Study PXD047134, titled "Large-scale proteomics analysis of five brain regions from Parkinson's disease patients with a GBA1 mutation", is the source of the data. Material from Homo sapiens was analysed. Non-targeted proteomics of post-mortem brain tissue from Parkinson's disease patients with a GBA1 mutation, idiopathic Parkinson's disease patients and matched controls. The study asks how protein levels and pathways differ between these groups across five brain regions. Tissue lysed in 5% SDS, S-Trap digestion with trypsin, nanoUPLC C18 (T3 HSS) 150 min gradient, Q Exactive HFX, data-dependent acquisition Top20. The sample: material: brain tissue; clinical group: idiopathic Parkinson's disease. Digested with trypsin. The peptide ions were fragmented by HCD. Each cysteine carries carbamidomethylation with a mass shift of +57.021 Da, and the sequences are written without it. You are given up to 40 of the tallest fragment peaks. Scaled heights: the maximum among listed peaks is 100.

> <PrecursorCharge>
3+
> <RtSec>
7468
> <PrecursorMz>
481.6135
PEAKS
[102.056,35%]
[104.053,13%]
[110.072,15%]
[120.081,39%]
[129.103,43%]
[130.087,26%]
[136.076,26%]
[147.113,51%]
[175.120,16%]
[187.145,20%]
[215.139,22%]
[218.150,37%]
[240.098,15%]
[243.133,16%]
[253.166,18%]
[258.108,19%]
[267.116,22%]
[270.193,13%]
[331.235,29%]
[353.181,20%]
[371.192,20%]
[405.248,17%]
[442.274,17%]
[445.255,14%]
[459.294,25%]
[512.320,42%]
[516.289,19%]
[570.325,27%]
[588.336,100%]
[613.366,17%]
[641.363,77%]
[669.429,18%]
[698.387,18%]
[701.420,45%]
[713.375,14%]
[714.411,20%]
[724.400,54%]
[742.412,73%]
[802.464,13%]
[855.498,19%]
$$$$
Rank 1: IRLEETLEQLAK - confident
Mods: none
Chemical formula: C63H111N17O21
Mass error: +3.2 ppm
Intensity explained: 77%
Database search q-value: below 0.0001
Protein match: Oxysterol-binding protein 1 (OSBP, P22059)
Residues: 302-313
Precursor neutral mass: 1441.819 Da
Order not fixed by the main ion series: I1-R2, L3-E4
Fragment assignments: [(102.056, "imm E"), (129.103, "y1-H2O"), (130.087, "y1-NH3"), (147.113, "y1"), (187.145, "internal TL-CO"), (215.139, "internal TL"), (218.150, "y2"), (240.098, "internal EQ-H2O"), (243.133, "internal LE"), (253.166, "b2-NH3"), (258.108, "internal EQ"), (270.193, "b2"), (331.235, "y3"), (353.181, "internal LEQ-H2O"), (371.192, "internal LEQ"), (459.294, "y4"), (512.320, "b4"), (570.325, "y5-H2O"), (588.336, "y5"), (613.366, "a5"), (641.363, "b5"), (701.420, "y6"), (724.400, "b6-H2O"), (742.412, "b6"), (802.464, "y7"), (855.498, "b7")]